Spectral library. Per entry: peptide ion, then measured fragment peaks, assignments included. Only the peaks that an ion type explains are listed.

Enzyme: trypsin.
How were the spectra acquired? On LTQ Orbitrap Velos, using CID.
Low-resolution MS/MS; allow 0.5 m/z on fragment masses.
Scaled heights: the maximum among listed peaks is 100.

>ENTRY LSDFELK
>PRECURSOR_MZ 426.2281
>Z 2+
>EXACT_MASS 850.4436
(173.09, 11) <a2>
(201.04, 19) <b2>
(260.22, 11) <y2>
(316.24, 15) <b3>
(536.26, 17) <y4>
(537.36, 7) <y4 iso1>
(574.23, 16) <b5-H2O>
(592.25, 15) <b5>
(651.29, 100) <y5>
(652.37, 19) <y5 iso1>
(687.24, 51) <b6-H2O>
(705.27, 11) <b6>
(720.30, 7) <y6-H2O>
(738.30, 70) <y6>
(739.32, 26) <y6 iso1>
Conf.: 98%

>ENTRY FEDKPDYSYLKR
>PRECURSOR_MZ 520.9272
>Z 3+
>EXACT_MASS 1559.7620
(175.13, 4) <y1>
(249.11, 15) <a2>
(277.15, 11) <b2>
(303.23, 10) <y2>
(392.28, 13) <b3>
(415.38, 46) <y6²⁺>
(416.34, 16) <y3>
(429.05, 13) <y10³⁺>
(579.47, 19) <y4>
(580.53, 9) <y4 iso1>
(585.49, 23) <y9²⁺>
(642.98, 100) <y10²⁺>
(707.60, 27) <y11²⁺>
(732.37, 18) <b6>
(733.38, 7) <b6 iso1>
(829.53, 8) <y6>
(830.57, 5) <y6 iso1>
(895.53, 5) <b7>
(1041.63, 14) <y8>
(1042.62, 8) <y8 iso1>
Conf.: 99%

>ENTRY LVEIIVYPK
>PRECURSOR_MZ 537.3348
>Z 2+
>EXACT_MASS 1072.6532
(185.05, 20) <a2>
(213.07, 22) <b2>
(244.13, 6) <y2>
(314.20, 4) <a3>
(342.17, 16) <b3>
(407.22, 46) <y3>
(408.24, 5) <y3 iso1>
(437.30, 6) <b4-H2O>
(455.30, 16) <b4>
(456.26, 3) <b4 iso1>
(506.21, 25) <y4>
(507.28, 5) <y4 iso1>
(568.36, 15) <b5>
(619.40, 25) <y5>
(620.41, 4) <y5 iso1>
(667.38, 31) <b6>
(668.48, 6) <b6 iso1>
(732.46, 28) <y6>
(733.52, 5) <y6 iso1>
(830.52, 10) <b7>
(831.56, 3) <b7 iso1>
(861.49, 100) <y7>
(862.50, 24) <y7 iso1>
(960.65, 3) <y8>
Conf.: 99%